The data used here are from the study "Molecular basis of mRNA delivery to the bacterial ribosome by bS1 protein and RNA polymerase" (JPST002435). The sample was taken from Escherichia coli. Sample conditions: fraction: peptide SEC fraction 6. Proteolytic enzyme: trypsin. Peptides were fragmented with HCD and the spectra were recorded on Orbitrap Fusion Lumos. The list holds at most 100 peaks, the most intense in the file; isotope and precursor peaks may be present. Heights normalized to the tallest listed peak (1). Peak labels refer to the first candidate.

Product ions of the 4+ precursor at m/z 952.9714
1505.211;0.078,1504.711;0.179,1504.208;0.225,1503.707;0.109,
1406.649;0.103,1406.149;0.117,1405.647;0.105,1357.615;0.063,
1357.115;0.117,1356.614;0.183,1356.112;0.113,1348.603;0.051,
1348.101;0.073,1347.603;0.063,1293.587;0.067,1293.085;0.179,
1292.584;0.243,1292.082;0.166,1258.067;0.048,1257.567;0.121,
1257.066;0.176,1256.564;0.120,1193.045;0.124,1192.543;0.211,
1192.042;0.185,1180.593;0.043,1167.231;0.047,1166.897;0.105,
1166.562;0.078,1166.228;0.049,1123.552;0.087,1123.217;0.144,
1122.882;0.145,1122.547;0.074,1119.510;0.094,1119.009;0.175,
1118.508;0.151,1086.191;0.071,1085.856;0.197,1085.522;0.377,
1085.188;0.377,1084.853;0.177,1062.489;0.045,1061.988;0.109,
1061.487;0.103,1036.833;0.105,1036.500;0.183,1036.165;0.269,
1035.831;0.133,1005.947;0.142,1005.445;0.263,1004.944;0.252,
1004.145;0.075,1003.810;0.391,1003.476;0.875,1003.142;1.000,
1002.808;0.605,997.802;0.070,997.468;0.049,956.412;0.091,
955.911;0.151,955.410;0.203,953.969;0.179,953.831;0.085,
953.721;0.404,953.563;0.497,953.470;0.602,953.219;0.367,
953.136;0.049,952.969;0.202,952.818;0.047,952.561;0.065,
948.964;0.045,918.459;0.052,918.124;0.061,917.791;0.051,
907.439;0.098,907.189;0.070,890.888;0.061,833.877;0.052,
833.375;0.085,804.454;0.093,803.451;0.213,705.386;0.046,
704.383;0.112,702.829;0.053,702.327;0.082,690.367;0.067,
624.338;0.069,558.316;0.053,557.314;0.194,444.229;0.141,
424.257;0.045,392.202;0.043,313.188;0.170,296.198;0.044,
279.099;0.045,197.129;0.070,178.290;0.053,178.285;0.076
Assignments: 702.327 y14++, 833.375 y16++, 890.888 y17++, 955.410 y18++, 1004.944 y19++, 1061.487 y20++, 1118.508 y21++, 1192.042 y22++, 1256.564 y23++, 1292.082 y24++, 1356.112 y25++, 1405.647 y26++, 1503.707 y28++, 1002.808 y28+++, 1035.831 y29+++, 1084.853 y30+++, 1122.547 y31+++, 1166.228 y32+++, 313.188 b3, 444.229 b4, 557.314 b5, 704.383 b6, 803.451 b7, 1347.603 y25-NH3++, 952.969 parent++++, 197.129 internal VP, 296.198 internal VPV, 392.202 internal MIF, 424.257 internal PVVQ, 624.338 internal PVVQAE, 558.316 b5 iso1, 702.829 y14++ iso1, 705.386 b6 iso1, 804.454 b7 iso1, 833.877 y16++ iso1, 953.219 parent++++ iso1, 953.470 parent++++ iso2, 953.721 parent++++ iso3, 955.911 y18++ iso1, 956.412 y18++ iso2, 1003.142 y28+++ iso1, 1003.476 y28+++ iso2, 1003.810 y28+++ iso3, 1005.445 y19++ iso1, 1005.947 y19++ iso2, 1036.165 y29+++ iso1, 1036.500 y29+++ iso2, 1036.833 y29+++ iso3, 1061.988 y20++ iso1, 1062.489 y20++ iso2, 1085.188 y30+++ iso1, 1085.522 y30+++ iso2, 1085.856 y30+++ iso3, 1119.009 y21++ iso1, 1119.510 y21++ iso2, 1122.882 y31+++ iso1, 1123.217 y31+++ iso2, 1123.552 y31+++ iso3, 1166.562 y32+++ iso1, 1166.897 y32+++ iso2, 1167.231 y32+++ iso3, 1192.543 y22++ iso1, 1193.045 y22++ iso2, 1257.066 y23++ iso1, 1257.567 y23++ iso2, 1258.067 y23++ iso3, 1292.584 y24++ iso1, 1293.085 y24++ iso2, 1293.587 y24++ iso3, 1348.101 y25-NH3++ iso1, 1348.603 y25-NH3++ iso2, 1356.614 y25++ iso1, 1357.115 y25++ iso2, 1357.615 y25++ iso3, 1406.149 y26++ iso1, 1406.649 y26++ iso2, 1504.208 y28++ iso1, 1504.711 y28++ iso2, 1505.211 y28++ iso3
Proposed peptide: IAQMIFVPVVQAEFNLVEDFDATDRGEGGFGHSGR [near certain]
PTMs: none
Molecular formula: C169H254N46O53S
Theoretical neutral mass: 3807.8315 Da
Bonds covered: 17 of 34
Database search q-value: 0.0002
Source protein: Deoxyuridine 5'-triphosphate nucleotidohydrolase (dut, P64007)
Measured neutral mass: 3807.856 Da
Order taken from the database: I1-Q3, P8-V9, F20-D21, A22-R35